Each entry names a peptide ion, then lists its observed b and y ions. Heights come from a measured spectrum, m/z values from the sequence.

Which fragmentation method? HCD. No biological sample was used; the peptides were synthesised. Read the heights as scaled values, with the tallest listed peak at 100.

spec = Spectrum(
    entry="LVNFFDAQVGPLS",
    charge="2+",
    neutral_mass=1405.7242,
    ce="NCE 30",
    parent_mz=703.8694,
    mz=[106.050,213.160,219.134,316.187,327.203,373.208,472.277,474.271,736.366,807.404,933.468,935.462,1034.531,1091.552],
    h=[13.0,34.0,18.0,100.0,56.0,64.0,24.0,16.0,20.0,14.0,21.0,43.0,12.0,48.0],
    ion=["y1","b2","y2","y3","b3","y4","y5","b4","b6","b7","y9","b8","b9","b10"]
)

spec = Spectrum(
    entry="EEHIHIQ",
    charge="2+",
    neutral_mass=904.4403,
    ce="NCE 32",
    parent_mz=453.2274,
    mz=[147.076,259.092,260.160,323.651,324.185,380.193,396.151,397.219,509.235,510.303,646.294,647.362,759.378,776.405],
    h=[100.0,3.0,27.0,4.0,27.0,10.0,31.0,25.0,22.0,10.0,30.0,10.0,6.0,4.0],
    ion=["y1","b2","y2","b5++","y5++","b6++","b3","y3","b4","y4","b5","y5","b6","y6"]
)

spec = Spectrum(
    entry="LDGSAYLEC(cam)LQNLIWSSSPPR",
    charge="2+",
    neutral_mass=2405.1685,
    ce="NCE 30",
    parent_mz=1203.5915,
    mz=[175.119,229.118,272.172,369.224,444.209,456.257,543.289,607.272,630.321,720.356,816.400,849.399,929.484,1009.430,1042.568,1156.611,1284.670,1364.615,1397.754,1477.699,1557.784,1686.827,1799.911],
    h=[13.0,4.0,10.0,65.0,4.0,30.0,24.0,21.0,65.0,3.0,100.0,5.0,50.0,3.0,21.0,39.0,38.0,3.0,18.0,4.0,33.0,25.0,11.0],
    ion=["y1","b2","y2","y3","b5","y4","y5","b6","y6","b7","y7","b8","y8","b9","y9","y10","y11","b12","y12","b13","y13","y14","y15"]
)

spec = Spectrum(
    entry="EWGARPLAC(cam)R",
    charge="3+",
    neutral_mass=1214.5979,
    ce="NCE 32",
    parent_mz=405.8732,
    mz=[175.119,308.665,335.150,386.716,406.187,422.235,450.745,519.271,543.785,616.324],
    h=[11.0,4.0,2.0,4.0,6.0,6.0,100.0,3.0,6.0,19.0],
    ion=["y1","y5++","y2","y6++","y3","y7++","y8++","y4","y9++","y5"]
)

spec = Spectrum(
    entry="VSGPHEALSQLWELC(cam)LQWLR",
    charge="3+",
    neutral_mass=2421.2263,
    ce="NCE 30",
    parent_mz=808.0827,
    mz=[175.119,187.108,288.203,396.206,438.231,439.722,474.282,478.241,503.751,560.293,602.341,607.283,652.334,653.333,678.321,715.425,717.854,774.396,791.405,854.412,875.456,878.437,988.540,1006.495,1117.582,1118.570,1119.579,1303.662,1305.659,1416.746,1434.701,1547.785],
    h=[31.0,3.0,25.0,4.0,3.0,4.0,50.0,4.0,16.0,13.0,49.0,11.0,3.0,22.0,17.0,50.0,24.0,7.0,30.0,3.0,99.0,16.0,100.0,53.0,70.0,36.0,77.0,37.0,15.0,5.0,7.0,3.0],
    ion=["y1","b2","y2","b8++","y6++","b9++","y3","b5","b10++","b11++","y4","b6","y9++","b12++","b7","y5","b13++","b14++","b8","b15++","y6","b9","y7","b10","y8","y18++","b11","y9","b12","y10","b13","b14"]
)